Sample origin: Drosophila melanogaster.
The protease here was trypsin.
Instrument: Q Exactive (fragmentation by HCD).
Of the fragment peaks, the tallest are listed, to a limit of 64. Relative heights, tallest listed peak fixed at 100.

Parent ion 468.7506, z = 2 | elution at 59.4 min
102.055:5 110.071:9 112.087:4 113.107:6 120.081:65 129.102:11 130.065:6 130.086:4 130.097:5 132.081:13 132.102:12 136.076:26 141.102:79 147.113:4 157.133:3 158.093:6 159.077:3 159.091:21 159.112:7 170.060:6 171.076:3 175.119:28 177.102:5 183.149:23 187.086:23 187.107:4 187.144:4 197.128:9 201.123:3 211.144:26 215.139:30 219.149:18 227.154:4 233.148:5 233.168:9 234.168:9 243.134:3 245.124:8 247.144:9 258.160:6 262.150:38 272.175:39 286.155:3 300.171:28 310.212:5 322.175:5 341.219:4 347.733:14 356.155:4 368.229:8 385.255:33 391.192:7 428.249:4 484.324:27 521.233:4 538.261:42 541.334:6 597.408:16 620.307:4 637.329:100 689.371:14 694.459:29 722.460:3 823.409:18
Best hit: LWVFESR (confidence 99%)
Molecular formula: C45H65N11O11
Theoretical neutral mass: 935.4865 Da
Error: +0.2 ppm
Explained intensity: 46%
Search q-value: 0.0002
Precursor neutral mass: 935.487 Da
Residues whose order the peaks leave open: none
Fragment matches:
| m/z | ion |
|---|---|
| 637.329 | y5 |
| 120.081 | imm(F) |
| 538.261 | y4 |
| 272.175 | a2 |
| 262.150 | y2 |
| 300.171 | b2 |
| 175.119 | y1 |
| 159.091 | imm(W) |
| 823.409 | y6 |
| 219.149 | internal VF-CO |
| 247.144 | internal VF |
| 245.124 | y2-NH3 |
| 391.192 | y3 |
| 258.160 | internal WV-CO |
| 158.093 | y1-NH3 |
| 102.055 | imm(E) |
| 620.307 | y5-NH3 |
| 521.233 | y4-NH3 |
| 112.087 | imm(R-NH3) |
| 286.155 | internal WV |